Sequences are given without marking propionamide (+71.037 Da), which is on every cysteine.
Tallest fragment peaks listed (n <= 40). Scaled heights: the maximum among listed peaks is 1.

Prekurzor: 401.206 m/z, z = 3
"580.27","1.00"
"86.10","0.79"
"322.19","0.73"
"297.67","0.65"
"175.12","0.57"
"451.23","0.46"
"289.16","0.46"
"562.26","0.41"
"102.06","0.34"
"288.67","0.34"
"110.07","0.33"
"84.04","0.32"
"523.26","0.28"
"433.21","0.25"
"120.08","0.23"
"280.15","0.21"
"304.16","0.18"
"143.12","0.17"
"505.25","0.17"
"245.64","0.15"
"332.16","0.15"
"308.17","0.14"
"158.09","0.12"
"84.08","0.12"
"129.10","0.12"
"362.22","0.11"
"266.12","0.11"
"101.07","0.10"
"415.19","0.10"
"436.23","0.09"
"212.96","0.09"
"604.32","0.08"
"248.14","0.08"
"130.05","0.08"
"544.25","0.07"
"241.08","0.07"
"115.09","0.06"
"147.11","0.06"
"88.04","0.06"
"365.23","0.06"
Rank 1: GLHQSVEEFR
Confidence in the match: probable, 90%
Competing matches: none
Modified residues: none | Elemental formula: C52H80N16O17 | Intensity explained: 65% | Bonds covered: 7 of 9 | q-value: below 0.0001 | Source protein: Plectin (PLEC, A0A3Q1MRS3)
Peak assignments:
580.27 y4
86.10 imm(L/I)
322.19 y2
175.12 y1
451.23 y3
562.26 y4-H2O
102.06 imm(E)
110.07 imm(H)
84.04 imm(E-H2O)
523.26 b5
120.08 imm(F)
143.12 a2
505.25 b5-H2O
308.17 b3
158.09 y1-NH3
266.12 internal-HQ
101.07 imm(Q)
436.23 b4
604.32 b6-H2O

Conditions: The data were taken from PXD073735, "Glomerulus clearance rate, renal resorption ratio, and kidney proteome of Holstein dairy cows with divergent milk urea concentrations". Sample organism: Bos taurus. Proteins were cut into peptides with trypsin. Mass spectrometer: Q Exactive HF.